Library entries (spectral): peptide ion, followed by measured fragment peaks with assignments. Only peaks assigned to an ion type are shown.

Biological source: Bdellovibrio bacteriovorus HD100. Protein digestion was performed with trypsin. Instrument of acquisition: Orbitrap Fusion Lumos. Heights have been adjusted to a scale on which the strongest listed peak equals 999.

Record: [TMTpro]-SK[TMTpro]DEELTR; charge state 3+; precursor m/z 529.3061
259.140 152 y2-NH3
276.167 64 y2
305.215 138 tag ion
372.224 60 y3-NH3
389.250 401 y3
392.247 51 b1
412.780 44 b2++
470.291 374 b3++
518.292 323 y4
534.812 341 b4++
599.334 851 b5++
647.336 999 y5
655.875 261 b6++
Confidence: 0.99

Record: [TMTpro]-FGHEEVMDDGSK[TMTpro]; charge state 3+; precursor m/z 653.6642
305.214 67 tag ion
323.685 436 b3++
388.207 603 b4++
451.321 156 y1
452.288 165 b1
452.728 999 b5++
502.262 159 b6++
509.305 276 b2
595.374 213 y3
618.373 67 a3
646.365 130 b3
710.401 127 y4
775.401 31 b4
825.427 176 y5
904.442 52 b5
956.468 142 y6
Confidence: 0.99

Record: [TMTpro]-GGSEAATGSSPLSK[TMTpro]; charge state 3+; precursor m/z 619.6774
183.149 199 int PL-CO
211.144 93 int PL
298.176 51 int SPL
305.214 86 tag ion
374.748 208 y4++
451.320 426 y1
506.289 107 b3
520.342 34 y2-H2O
538.351 999 y2
635.331 681 b4
651.435 320 y3
678.372 56 a5
706.368 648 b5
748.488 760 y4
777.405 496 b6
835.521 67 y5
860.443 30 b7-H2O
878.454 108 b7
917.463 30 b8-H2O
922.553 28 y6
935.475 70 b8
979.572 42 y7
994.512 26 a9
1004.496 54 b9-H2O
1022.507 68 b9
1091.528 85 b10-H2O
1109.531 50 b10
Confidence: 0.99

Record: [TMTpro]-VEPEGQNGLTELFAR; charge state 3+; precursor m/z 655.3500
175.119 70 y1
186.087 64 int GQ
227.102 60 int EP
246.156 61 y2
393.223 82 y3
404.282 306 b1
505.330 76 a2
506.308 138 y4
533.324 999 b2
635.350 145 y5
736.396 357 y6
759.420 224 b4
816.443 94 b5
849.477 67 y7
906.504 204 y8
1020.552 123 y9
Confidence: 0.99